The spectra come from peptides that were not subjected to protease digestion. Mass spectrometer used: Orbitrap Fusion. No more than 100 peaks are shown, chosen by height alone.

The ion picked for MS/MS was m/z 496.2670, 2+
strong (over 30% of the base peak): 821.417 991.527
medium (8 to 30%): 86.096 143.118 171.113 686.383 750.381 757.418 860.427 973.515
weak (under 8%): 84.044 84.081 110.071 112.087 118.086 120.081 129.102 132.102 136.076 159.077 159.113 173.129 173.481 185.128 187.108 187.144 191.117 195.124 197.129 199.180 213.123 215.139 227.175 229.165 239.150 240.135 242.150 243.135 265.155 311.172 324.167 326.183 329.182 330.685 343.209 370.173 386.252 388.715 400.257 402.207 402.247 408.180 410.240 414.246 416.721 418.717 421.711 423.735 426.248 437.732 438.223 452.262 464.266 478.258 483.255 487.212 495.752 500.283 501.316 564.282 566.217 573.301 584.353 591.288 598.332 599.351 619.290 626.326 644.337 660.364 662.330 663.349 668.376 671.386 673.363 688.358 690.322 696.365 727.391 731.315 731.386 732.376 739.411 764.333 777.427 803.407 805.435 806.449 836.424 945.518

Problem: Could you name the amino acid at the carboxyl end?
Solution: The residue is leucine or isoleucine (L/I).

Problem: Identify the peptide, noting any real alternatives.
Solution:
* GLASVRM(+15.99)EL	high, 99%

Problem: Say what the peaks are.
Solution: 132.102 -> y1 | 408.180 -> y3 | 564.282 -> y4 | 663.349 -> y5 | 750.381 -> y6 | 821.417 -> y7 | 171.113 -> b2 | 242.150 -> b3 | 329.182 -> b4 | 584.353 -> b6 | 731.386 -> b7 | 860.427 -> b8 | 243.135 -> y2-H2O | 500.283 -> y4-CH4SO | 599.351 -> y5-CH4SO | 686.383 -> y6-CH4SO | 732.376 -> y6-H2O | 757.418 -> y7-CH4SO | 803.407 -> y7-H2O | 402.207 -> y7-H2O 2+ | 311.172 -> b4-H2O | 410.240 -> b5-H2O | 421.711 -> b8-H2O 2+ | 143.118 -> a2 | 464.266 -> precursor-CH4SO 2+ | 991.527 -> precursor | 159.077 -> int(AS) | 185.128 -> int(LA) | 343.209 -> int(SVR) | 414.246 -> int(ASVR) | 84.044 -> imm E-H2O | 86.096 -> imm L/I | 112.087 -> imm R-NH3
Further peaks fit a co-eluting peptide: SVHKGFAFV, 2+, precursor 496.27. Ions: 118.086 -> y1 | 187.108 -> b2 | 265.155 -> y2 | 324.167 -> b3 | 452.262 -> b4 | 668.376 -> y6 | 727.391 -> b7 | 805.435 -> y7